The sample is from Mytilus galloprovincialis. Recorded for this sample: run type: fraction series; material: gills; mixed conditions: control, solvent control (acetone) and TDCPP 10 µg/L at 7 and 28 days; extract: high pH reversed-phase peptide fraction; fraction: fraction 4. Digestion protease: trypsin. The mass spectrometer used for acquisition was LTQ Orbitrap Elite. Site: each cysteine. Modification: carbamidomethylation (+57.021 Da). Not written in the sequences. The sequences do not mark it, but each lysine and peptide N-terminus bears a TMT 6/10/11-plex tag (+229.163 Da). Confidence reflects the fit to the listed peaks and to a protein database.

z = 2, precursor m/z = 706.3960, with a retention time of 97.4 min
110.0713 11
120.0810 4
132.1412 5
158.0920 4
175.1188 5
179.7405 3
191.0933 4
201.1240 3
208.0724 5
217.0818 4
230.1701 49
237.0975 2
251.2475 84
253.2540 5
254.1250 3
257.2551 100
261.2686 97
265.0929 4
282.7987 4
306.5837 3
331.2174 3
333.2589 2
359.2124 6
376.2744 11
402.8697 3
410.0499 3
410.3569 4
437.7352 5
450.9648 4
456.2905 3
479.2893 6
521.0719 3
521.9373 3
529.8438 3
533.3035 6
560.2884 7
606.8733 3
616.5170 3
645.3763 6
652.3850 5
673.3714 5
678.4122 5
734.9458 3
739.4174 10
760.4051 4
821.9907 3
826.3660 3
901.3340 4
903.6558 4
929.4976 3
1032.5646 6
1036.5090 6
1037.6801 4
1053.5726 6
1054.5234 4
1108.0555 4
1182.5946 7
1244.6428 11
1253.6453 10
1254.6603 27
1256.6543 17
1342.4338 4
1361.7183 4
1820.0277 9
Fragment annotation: 376.2744 = y1 +K; 652.3850 = y3 +FE; 739.4174 = y4 +S; 1053.5726 = y7 +SNI; 359.2124 = b1 +E; 560.2884 = b3 +SN; 673.3714 = b4 +I; 760.4051 = b5 +S; 1036.5090 = b7 +FE; 331.2174 = a1; 645.3763 = a4; 120.0810 = imm(F); 230.1701 = cleaved tag
Sequence: ESNISFEK, probability 0.90
Modifications: only the fixed ones
Monoisotopic mass: 1410.7760 Da
Intensity explained: 19%
Bonds covered: 5 of 7
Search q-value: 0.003
Taxon: Mytilus galloprovincialis
Measured neutral mass: 1410.777 Da